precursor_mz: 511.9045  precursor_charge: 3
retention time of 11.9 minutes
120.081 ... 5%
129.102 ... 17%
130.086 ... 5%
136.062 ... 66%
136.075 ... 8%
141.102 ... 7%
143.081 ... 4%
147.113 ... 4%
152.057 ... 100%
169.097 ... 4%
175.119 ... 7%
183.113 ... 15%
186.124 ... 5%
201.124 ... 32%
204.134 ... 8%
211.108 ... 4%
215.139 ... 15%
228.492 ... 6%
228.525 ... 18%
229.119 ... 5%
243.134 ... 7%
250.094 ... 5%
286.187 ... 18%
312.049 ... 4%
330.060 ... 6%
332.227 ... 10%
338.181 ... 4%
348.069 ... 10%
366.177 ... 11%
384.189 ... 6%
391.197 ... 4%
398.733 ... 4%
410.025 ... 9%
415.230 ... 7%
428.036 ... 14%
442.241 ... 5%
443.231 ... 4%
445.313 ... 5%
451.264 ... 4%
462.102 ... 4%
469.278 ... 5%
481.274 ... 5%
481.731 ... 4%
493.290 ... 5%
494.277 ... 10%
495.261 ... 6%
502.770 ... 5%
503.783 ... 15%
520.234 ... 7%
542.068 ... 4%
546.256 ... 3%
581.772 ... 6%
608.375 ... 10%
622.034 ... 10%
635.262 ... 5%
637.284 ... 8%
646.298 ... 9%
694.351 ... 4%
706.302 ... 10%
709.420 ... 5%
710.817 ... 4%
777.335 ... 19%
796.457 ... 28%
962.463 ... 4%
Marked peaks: 175.119 y1+, 215.139 a2+, 243.134 b2+, 391.197 y3+, 481.731 y8++, 520.234 y4+, 546.256 y9++, 581.772 y10++, 635.262 y5+, 637.284 y11-H2O++, 646.298 y11++, 706.302 y6+, 710.817 y12++, 777.335 y7+, 962.463 y8+
Leading candidate: LEEAEK[Carbamidomethyl]AADESER, probability 90%
Molecular formula: C61H100N18O28
Theoretical neutral mass: 1532.6954 Da
Mass error: -2.5 ppm
Matched intensity: 17%
Neutral mass: 1532.692 Da

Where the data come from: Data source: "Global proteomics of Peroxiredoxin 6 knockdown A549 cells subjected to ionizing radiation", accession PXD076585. Sample organism: Homo sapiens. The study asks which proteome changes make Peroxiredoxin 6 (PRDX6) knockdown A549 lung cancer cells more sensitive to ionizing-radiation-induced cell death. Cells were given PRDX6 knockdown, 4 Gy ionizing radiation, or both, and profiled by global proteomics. Sample details: strain: A549; material: cells. The protease here was trypsin. Acquisition details: instrument Orbitrap Exploris 480, fragmentation HCD.